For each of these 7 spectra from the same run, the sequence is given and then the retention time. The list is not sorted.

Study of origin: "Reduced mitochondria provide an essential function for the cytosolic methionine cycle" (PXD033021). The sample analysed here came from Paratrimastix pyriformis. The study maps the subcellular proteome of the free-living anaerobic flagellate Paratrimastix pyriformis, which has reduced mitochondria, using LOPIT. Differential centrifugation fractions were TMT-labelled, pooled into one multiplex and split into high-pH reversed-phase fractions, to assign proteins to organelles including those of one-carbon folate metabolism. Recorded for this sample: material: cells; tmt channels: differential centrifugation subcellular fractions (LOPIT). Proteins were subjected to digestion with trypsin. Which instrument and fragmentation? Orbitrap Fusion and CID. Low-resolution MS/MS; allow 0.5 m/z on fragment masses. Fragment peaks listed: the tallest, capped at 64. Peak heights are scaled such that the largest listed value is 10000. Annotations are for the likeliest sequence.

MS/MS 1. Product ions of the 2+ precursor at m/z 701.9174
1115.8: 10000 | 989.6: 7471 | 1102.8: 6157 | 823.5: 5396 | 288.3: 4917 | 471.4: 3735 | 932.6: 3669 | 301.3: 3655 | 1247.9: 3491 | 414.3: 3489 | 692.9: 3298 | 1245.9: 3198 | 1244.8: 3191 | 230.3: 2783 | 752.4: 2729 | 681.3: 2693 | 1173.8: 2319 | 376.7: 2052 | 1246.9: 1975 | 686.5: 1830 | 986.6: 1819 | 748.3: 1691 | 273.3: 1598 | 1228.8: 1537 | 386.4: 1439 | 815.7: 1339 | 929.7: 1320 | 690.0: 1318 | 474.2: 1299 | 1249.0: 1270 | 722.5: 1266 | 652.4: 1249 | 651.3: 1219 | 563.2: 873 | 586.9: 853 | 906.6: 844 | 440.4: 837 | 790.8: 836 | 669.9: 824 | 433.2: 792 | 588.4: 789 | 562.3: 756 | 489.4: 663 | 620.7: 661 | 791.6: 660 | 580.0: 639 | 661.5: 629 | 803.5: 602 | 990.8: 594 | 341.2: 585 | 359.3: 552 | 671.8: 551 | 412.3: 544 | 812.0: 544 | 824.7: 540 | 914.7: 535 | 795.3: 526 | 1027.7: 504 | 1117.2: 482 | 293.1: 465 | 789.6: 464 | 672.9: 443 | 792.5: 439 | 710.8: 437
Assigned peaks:
288.3 → y2 +LR
651.3 → y5 +AYE
722.5 → y6 +A
932.6 → y8 +PL
989.6 → y9 +G
1102.8 → y10 +L
301.3 → b1 +(+229.16)-A
414.3 → b2 +L
471.4 → b3 +G
752.4 → b6 +PLA
823.5 → b7 +A
986.6 → b8 +Y
1115.8 → b9 +E
1228.8 → b10 +L
562.3 → y4-18
914.7 → y8-18
273.3 → a1
386.4 → a2
692.9 → parent-18(2+)
824.7 → b7 M+1
990.8 → y9 M+1
Potential peptides:
1) (+229.16)-ALGPLAAYELR (99%)
RT: 113.6 min

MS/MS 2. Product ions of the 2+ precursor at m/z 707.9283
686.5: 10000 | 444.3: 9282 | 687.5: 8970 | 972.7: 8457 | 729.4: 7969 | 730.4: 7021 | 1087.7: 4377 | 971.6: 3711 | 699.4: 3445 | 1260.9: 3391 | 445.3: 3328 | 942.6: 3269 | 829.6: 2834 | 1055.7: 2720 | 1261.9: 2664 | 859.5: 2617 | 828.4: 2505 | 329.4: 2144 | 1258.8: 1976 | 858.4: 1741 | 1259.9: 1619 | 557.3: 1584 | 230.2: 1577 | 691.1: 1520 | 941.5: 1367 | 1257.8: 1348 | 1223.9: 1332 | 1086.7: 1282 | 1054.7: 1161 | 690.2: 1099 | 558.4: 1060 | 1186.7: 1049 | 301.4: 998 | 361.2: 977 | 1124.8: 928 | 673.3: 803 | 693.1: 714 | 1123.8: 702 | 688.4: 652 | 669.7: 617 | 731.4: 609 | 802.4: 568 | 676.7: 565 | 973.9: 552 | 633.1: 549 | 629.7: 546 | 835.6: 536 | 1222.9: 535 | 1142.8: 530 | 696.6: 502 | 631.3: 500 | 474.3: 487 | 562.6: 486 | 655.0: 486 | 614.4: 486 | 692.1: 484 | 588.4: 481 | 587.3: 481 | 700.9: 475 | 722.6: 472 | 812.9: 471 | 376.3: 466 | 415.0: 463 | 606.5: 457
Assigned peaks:
361.2 → y3 +SVR
474.3 → y4 +I
587.3 → y5 +L
686.5 → y6 +V
858.4 → y8 +GD
971.6 → y9 +I
1086.7 → y10 +D
329.4 → b1 +(+229.16)-V
444.3 → b2 +D
557.3 → b3 +I
614.4 → b4 +G
729.4 → b5 +D
828.4 → b6 +V
941.5 → b7 +L
1054.7 → b8 +I
1123.8 → b9-18
301.4 → a1
699.4 → parent-18(2+)
445.3 → b2 M+1
Potential peptides:
1) (+229.16)-VDIGDVLISVR (99%)
RT: 133.8 min

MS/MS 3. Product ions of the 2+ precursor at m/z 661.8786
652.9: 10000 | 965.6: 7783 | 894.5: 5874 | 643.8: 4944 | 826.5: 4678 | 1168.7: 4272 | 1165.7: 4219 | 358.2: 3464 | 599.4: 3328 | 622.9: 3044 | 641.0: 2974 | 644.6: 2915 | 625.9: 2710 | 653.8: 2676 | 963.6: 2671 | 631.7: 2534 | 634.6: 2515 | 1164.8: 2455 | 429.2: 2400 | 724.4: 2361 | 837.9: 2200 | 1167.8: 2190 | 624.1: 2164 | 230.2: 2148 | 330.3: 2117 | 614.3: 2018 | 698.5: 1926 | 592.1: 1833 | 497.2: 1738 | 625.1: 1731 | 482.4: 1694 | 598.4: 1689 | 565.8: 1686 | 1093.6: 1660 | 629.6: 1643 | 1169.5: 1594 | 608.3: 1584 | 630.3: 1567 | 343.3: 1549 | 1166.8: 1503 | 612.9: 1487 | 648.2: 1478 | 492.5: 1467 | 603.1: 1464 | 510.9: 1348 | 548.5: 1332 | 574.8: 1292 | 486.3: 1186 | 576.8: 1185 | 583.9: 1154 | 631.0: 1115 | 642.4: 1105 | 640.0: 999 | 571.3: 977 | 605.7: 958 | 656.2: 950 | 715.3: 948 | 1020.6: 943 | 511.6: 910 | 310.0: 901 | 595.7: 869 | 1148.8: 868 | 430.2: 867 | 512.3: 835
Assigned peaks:
497.2 → y4
724.4 → y6 +VQ
894.5 → y8 +GL
965.6 → y9 +A
358.2 → b1 +(+229.16)-Q
429.2 → b2 +A
486.3 → b3 +G
599.4 → b4 +L
698.5 → b5 +V
826.5 → b6 +Q
963.6 → b7 +H
1020.6 → b8 +G
1148.8 → b9 +Q
608.3 → y5-17
330.3 → a1
571.3 → a4
652.9 → parent-18(2+)
430.2 → b2 M+1
Potential peptides:
1) (+229.16)-QAGLVQHGQR (99%)
RT: 31.9 min

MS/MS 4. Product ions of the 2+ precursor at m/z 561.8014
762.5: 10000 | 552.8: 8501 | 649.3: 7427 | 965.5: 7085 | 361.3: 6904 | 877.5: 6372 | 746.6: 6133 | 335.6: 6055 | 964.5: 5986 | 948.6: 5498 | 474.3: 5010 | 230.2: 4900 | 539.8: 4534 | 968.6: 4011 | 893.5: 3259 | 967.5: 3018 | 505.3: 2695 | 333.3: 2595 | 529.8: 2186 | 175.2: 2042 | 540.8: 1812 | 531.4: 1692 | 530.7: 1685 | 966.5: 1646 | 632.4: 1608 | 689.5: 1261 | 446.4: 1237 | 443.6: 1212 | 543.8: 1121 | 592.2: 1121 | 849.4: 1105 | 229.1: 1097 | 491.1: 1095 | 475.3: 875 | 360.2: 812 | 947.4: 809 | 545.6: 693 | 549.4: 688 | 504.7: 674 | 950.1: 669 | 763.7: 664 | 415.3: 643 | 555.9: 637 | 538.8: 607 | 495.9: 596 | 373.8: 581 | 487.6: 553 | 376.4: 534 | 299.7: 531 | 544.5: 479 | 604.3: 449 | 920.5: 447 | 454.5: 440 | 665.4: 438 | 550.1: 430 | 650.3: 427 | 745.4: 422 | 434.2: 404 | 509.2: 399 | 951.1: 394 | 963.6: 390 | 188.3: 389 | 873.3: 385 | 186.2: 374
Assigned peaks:
175.2 → y1 +R
434.2 → y4 +GMA
491.1 → y5 +G
592.2 → y6 +T
649.3 → y7 +G
762.5 → y8 +I
361.3 → b1 +(+229.16)-M
474.3 → b2 +I
531.4 → b3 +G
632.4 → b4 +T
689.5 → b5 +G
746.6 → b6 +G
877.5 → b7 +M
948.6 → b8 +A
229.1 → y2-17
360.2 → y3-17
745.4 → y8-17
333.3 → a1
446.4 → a2
849.4 → a7
920.5 → a8
552.8 → parent-18(2+)
475.3 → b2 M+1
650.3 → y7 M+1
Potential peptides:
1) (+229.16)-MIGTGGMAR (99%)
RT: 65.9 min

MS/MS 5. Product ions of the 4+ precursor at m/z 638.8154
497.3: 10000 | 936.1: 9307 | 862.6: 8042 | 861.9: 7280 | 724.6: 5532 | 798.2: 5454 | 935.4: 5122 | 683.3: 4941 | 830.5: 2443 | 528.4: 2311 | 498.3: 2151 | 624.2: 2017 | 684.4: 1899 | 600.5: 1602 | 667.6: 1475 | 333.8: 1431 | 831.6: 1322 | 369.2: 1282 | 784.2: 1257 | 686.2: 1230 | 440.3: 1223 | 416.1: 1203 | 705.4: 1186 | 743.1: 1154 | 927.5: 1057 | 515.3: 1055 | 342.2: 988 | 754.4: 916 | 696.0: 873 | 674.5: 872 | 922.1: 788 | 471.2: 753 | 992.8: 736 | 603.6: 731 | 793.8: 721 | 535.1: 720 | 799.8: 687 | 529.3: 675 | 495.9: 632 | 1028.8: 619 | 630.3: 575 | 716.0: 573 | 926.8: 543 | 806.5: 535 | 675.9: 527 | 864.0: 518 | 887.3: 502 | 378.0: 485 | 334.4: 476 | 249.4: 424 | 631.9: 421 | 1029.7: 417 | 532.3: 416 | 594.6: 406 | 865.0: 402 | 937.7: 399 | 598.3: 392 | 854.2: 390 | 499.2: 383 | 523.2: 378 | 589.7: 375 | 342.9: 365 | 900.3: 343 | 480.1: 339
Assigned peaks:
369.2 → y3 +GHR
440.3 → y4 +A
497.3 → y5 +G
683.3 → y6 +W
342.2 → y6(2+)
830.5 → y7 +F
674.5 → y13(2+)
743.1 → y14(2+) +H
600.5 → y17(3+) +ANE
528.4 → b3 +(+229.16)-VAQ
754.4 → b5 +PE
631.9 → b10(2+)
667.6 → b11(2+) +A
696.0 → b12(2+) +G
724.6 → b13(2+) +G
798.2 → b14(2+) +F
861.9 → b15(2+) +Q
935.4 → b16(2+) +F
498.3 → y5 M+1
529.3 → b3 M+1
684.4 → y6 M+1
831.6 → y7 M+1
Potential peptides:
1) (+229.16)-VAQPEANEHGAGGFQFWGAGHR (99%)
RT: 80.2 min

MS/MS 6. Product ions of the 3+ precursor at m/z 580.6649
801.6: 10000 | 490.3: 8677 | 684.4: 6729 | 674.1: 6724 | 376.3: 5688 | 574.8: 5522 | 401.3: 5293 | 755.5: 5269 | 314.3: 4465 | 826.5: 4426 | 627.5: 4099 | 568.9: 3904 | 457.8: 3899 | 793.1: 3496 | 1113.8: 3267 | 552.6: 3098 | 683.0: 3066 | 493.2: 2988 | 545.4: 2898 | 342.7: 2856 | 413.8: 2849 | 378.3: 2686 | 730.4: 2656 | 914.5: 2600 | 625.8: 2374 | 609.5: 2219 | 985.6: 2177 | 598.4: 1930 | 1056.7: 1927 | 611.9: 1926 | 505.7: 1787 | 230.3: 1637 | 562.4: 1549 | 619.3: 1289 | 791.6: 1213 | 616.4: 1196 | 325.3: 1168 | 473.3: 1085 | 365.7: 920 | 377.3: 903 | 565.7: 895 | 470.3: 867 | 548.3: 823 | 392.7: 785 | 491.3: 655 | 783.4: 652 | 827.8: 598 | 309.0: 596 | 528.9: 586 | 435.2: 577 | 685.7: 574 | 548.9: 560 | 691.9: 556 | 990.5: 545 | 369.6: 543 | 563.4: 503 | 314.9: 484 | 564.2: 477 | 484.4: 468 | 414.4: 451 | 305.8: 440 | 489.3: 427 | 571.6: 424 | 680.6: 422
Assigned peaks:
376.3 → y1 +K(+229.16)
490.3 → y2 +N
627.5 → y3 +H
684.4 → y4 +G
342.7 → y4(2+)
755.5 → y5 +A
378.3 → y5(2+)
826.5 → y6 +A
413.8 → y6(2+)
470.3 → y7(2+) +I
505.7 → y8(2+) +A
545.4 → b3 +(+229.16)-SLD
616.4 → b4 +A
730.4 → b5 +N
801.6 → b6 +A
401.3 → b6(2+)
914.5 → b7 +I
457.8 → b7(2+)
985.6 → b8 +A
493.2 → b8(2+)
1056.7 → b9 +A
528.9 → b9(2+)
625.8 → b11(2+) +GH
683.0 → b12(2+) +N
473.3 → y2-17
609.5 → y3-18
783.4 → b6-18
484.4 → b8-18(2+)
548.3 → b10-18(2+)
674.1 → b12-18(2+)
314.3 → y3(2+) or y7(3+)
598.4 → y10(2+) or b4-18
574.8 → parent-18(3+)
377.3 → y1 M+1
491.3 → y2 M+1
Potential peptides:
1) (+229.16)-SLDANAIAAGHNK(+229.16) (99%)
RT: 67.1 min

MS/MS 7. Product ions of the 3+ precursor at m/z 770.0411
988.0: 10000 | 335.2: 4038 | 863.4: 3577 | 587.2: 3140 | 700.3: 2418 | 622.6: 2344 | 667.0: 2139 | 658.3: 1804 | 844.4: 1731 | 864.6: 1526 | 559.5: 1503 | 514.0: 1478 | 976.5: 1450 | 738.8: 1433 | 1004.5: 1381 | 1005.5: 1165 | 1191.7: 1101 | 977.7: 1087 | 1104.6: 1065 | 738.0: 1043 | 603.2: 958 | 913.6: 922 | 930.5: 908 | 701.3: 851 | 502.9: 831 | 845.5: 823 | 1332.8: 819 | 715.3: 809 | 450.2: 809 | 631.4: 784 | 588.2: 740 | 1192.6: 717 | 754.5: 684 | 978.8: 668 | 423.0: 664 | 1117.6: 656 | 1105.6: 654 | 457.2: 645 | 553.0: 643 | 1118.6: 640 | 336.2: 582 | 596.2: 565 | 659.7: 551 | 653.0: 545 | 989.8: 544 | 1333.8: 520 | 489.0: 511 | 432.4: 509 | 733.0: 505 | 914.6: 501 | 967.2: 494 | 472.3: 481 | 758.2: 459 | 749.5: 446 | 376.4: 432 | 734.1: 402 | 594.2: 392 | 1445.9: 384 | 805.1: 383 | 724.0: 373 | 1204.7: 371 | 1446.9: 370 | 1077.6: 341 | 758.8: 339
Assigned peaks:
335.2 → y2 +C(+57.02)R
450.2 → y3 +D
587.2 → y4 +H
700.3 → y5 +L
863.4 → y6 +Y
976.5 → y7 +L
1104.6 → y9 +GA
553.0 → y9(2+)
1191.7 → y10 +S
596.2 → y10(2+)
653.0 → y11(2+) +L
733.0 → y12(2+) +C(+57.02)
472.3 → b2 +(+229.16)-EL
658.3 → b3 +W
715.3 → b4 +G
844.4 → b5 +E
1004.5 → b6 +C(+57.02)
502.9 → b6(2+)
1117.6 → b7 +L
559.5 → b7(2+)
1204.7 → b8 +S
603.2 → b8(2+)
631.4 → b9(2+) +G
1332.8 → b10 +A
667.0 → b10(2+)
805.1 → b12(2+) +LY
988.0 → b15(2+) +LHD
622.6 → b9-18(2+)
588.2 → y4 M+1
701.3 → y5 M+1
845.5 → b5 M+1
864.6 → y6 M+1
977.7 → y7 M+1
1105.6 → y9 M+1
1192.6 → y10 M+1
1333.8 → b10 M+1
Potential peptides:
1) (+229.16)-ELWGEC(+57.02)LSGALYLHDC(+57.02)R (99%)
RT: 119.1 min